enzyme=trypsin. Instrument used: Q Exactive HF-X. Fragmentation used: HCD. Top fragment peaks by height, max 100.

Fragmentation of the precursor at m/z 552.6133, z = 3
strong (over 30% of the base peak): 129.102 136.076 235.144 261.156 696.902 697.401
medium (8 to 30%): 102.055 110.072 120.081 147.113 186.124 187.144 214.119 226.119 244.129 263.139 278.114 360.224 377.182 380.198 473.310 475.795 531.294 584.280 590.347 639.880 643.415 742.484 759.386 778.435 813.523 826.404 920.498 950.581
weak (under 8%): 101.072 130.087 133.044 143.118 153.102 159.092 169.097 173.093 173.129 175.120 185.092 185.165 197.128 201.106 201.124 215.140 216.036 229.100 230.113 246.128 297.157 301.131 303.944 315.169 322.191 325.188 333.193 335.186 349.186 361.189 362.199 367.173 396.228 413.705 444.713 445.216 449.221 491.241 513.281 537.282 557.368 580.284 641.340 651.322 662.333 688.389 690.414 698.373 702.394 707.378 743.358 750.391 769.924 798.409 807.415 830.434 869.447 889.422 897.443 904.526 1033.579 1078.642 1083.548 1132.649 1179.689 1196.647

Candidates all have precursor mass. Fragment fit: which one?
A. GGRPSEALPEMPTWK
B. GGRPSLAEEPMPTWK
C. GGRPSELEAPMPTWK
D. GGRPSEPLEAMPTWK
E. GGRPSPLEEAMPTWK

Answer: C (GGRPSELEAPMPTWK).

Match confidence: 99%
Ion assignments: immonium E at 102.055, y1-H2O at 129.102, y1-NH3 at 130.087, y1 at 147.113, immonium W at 159.092, y2 at 333.193, b7(2+) at 349.186, y6(2+) at 380.198, b8(2+) at 413.705, b9(2+) at 449.221, y4-H2O at 513.281, y4 at 531.294, b6 at 584.280, y5 at 662.333, y6 at 759.386, a8 at 798.409, b8 at 826.404, y7 at 830.434, a9 at 869.447, b9 at 897.443